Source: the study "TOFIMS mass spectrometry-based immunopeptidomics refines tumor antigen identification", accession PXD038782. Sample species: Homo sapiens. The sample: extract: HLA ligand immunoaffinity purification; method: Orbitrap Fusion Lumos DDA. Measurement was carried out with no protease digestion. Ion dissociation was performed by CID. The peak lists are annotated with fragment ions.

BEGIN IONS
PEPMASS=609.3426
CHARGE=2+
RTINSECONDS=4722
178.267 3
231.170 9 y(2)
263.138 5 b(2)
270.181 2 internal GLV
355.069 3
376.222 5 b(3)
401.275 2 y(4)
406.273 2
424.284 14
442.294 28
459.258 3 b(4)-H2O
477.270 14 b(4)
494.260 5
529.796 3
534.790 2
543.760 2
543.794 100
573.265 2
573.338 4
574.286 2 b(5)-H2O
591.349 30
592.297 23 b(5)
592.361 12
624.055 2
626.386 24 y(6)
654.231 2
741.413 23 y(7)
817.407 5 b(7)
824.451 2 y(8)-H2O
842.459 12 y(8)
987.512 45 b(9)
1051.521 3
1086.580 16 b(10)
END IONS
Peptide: VYLTDPQGLVL 0.99
Monoisotopic mass: 1216.6703 Da
Precursor error: +0.3 ppm
Share of listed intensity explained: 47%
From protein: L-fucose kinase (FCSK, Q8N0W3)
Protein positions: 188-198
Neutral mass: 1216.671 Da
Stretches of unproven order: V1-Y2, P6-Q7, G8-L9